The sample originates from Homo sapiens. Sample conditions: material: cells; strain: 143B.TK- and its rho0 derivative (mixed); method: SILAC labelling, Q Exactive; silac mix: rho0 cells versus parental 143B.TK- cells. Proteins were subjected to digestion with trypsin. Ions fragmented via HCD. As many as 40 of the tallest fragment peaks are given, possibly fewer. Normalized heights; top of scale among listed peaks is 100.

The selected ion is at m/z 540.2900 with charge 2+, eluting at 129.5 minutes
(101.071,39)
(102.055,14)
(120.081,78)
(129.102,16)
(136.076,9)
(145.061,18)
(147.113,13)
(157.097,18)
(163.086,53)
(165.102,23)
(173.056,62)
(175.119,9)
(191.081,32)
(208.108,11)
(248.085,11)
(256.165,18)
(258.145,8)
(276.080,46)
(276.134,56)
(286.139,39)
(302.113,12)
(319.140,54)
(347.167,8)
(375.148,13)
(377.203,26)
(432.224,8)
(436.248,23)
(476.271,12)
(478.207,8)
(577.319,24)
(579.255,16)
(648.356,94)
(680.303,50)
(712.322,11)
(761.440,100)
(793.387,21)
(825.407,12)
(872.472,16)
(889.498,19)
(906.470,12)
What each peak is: 147.11: y1, 377.20: y3, 476.27: y4, 577.32: y5, 648.36: y6, 761.44: y7, 889.50: y8, 191.08: b1, 319.14: b2, 432.22: b3, 129.10: y1-H2O, 258.15: y2-H2O, 872.47: y8-NH3, 436.25: y8-H2O++, 302.11: b2-NH3, 163.09: a1, 101.07: immonium Q, 102.06: immonium E, 120.08: immonium F
Interpretation: [Carbamyl]-FQIATVTEK (99%)
Molecular formula: C48H78N12O16 | Calculated monoisotopic mass: 1078.5659 Da | Explained intensity: 58% | Backbone bonds with an ion: 7 of 8 | From protein: Proteasome subunit beta type-4 (PSMB4, P28070) | Position in protein: 232-240 | Organism: Homo sapiens | Order taken from the database: T7-E8